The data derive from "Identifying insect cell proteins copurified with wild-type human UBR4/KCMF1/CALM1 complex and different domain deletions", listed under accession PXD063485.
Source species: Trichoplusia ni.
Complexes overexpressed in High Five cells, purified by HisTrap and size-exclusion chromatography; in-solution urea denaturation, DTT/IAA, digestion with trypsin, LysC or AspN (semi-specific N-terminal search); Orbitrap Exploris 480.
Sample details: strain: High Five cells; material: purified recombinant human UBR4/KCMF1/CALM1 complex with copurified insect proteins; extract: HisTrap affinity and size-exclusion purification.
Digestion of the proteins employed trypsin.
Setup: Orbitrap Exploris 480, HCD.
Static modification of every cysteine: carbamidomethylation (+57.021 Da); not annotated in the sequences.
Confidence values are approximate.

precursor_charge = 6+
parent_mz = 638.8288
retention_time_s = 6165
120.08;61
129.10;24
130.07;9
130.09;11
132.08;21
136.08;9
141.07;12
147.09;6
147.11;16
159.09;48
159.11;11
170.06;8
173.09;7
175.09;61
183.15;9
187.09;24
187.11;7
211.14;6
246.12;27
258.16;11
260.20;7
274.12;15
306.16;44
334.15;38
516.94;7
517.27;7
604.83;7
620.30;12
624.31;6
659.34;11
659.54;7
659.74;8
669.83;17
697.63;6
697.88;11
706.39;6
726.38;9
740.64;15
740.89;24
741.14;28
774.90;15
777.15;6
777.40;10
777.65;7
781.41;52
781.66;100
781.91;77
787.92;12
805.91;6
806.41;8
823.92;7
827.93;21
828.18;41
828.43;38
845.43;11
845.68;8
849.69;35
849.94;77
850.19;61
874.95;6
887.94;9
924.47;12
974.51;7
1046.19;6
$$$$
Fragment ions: 147.11 y1; 260.20 y2; 620.30 y10²⁺; 669.83 y11²⁺; 726.38 y12²⁺; 774.90 y13²⁺; 516.94 y13³⁺; 334.15 b2; 129.10 y1-H2O; 130.09 y1-NH3; 306.16 a2; 120.08 imm F; 136.08 imm Y; 159.09 imm W; 517.27 y13³⁺+i
Assignment: FWVSWYGDILRLGRDGETKPIVAYNCRNSNLK
Probability correct: 0.60